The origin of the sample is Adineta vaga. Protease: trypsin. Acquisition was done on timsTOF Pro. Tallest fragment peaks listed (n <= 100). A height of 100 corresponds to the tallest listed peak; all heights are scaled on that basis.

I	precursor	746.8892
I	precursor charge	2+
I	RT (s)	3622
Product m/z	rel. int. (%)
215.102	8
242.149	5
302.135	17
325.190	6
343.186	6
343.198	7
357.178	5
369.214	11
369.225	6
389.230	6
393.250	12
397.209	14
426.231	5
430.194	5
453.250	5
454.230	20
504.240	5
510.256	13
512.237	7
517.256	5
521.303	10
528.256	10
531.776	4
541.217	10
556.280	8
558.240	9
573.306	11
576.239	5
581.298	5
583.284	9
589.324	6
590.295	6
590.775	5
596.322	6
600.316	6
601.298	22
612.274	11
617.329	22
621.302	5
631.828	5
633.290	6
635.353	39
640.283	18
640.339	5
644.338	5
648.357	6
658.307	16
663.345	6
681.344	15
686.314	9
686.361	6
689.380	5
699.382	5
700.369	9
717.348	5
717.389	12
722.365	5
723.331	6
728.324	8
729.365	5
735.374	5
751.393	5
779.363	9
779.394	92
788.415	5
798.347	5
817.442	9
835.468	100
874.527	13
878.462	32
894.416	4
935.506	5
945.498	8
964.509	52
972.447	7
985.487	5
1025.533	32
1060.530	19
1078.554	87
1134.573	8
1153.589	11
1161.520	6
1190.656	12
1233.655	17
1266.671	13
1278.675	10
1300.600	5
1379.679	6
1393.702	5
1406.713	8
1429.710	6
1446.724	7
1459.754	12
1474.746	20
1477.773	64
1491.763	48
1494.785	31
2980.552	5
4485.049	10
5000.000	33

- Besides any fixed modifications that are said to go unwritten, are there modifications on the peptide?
  No, there is none to report.

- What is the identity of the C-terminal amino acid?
  That is lysine (K).

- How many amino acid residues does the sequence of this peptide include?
  13 residues long.

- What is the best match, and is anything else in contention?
  VDSLNESLNQFVK
Chance of being right: 0.99
Runners-up: none

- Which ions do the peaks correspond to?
  393.250 y(3); 521.303 y(4); 635.353 y(5); 835.468 y(7); 964.509 y(8); 1078.554 y(9); 596.322 y(10)²⁺; 1278.675 y(11); 1393.702 y(12); 215.102 b(2); 302.135 b(3); 658.307 b(6); 1060.530 y(9)-H2O; 397.209 b(4)-H2O; 512.237 b(5)-NH3; 357.178 LNE internal; 430.194 DSLN internal

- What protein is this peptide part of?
  ubiquitinyl hydrolase 1 (XAT740_LOCUS2438, A0A813S366, Adineta ricciae), residues 1893 to 1905; number of other genes with the same peptide: 20.

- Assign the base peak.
  The ion y(7) gives the peak at m/z 835.468; it corresponds to the last 7 residues (SLNQFVK), charge 1+.